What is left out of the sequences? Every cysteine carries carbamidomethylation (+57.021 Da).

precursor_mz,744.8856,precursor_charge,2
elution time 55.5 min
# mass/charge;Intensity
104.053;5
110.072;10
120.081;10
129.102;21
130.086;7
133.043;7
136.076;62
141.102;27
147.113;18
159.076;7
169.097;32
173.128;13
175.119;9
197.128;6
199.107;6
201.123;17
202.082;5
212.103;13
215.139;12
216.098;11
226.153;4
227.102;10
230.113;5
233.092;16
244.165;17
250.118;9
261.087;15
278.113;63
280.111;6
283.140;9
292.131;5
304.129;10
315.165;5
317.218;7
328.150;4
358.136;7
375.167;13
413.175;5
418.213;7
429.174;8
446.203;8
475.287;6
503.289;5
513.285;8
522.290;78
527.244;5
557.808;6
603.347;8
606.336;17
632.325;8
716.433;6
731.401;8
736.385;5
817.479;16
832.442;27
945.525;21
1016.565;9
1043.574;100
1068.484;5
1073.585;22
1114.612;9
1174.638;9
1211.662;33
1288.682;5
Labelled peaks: 129.10 y1-H2O, 130.09 y1-NH3, 136.08 imm(Y), 141.10 int(PA-CO), 147.11 y1, 169.10 int(PA), 173.13 int(SL-CO), 197.13 int(TL-H2O), 199.11 int(PE-CO), 201.12 int(SL), 212.10 int(NP), 215.14 int(TL), 216.10 int(QS), 227.10 int(PE), 250.12 a2, 261.09 b2-NH3, 278.11 b2, 283.14 int(NPA), 328.15 int(PET), 358.14 b3-NH3, 375.17 b3, 429.17 b4-NH3, 446.20 b4, 475.29 y4, 513.29 y9-H2O^2+, 522.29 y9^2+, 557.81 y10^2+, 603.35 y5, 606.34 y11^2+, 716.43 y6, 817.48 y7, 1043.57 y9, 1114.61 y10, 1211.66 y11
Top candidate: YNPAPETLQQSLK
Confidence: near certain, 99%
Modified residues: none | Elemental formula: C66H105N17O22 | Cleavages seen: 8 of 12 | Species: Giardia intestinalis | Order not shown by the fragments: Y1-N2, P5-E6, Q10-L12

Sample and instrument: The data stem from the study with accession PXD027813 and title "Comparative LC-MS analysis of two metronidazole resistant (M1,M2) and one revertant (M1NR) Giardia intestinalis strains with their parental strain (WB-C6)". Species: Giardia lamblia ATCC 50803. Proteomic comparison of two UV-mutagenesis-derived, in vitro selected metronidazole-resistant Giardia intestinalis lines (M1, M2) and a spontaneous sensitive revertant (M1NR) with their parental line WB-C6, to find changes underlying metronidazole resistance. Four replicates per line were grown without metronidazole; M1 was also grown with 20 µM metronidazole. Sample conditions: material: trophozoite cells; medium: TYI-S-33; strain: WB-C6; genotype: parental, metronidazole sensitive. Protease used: trypsin. Setup: Q Exactive Plus, HCD.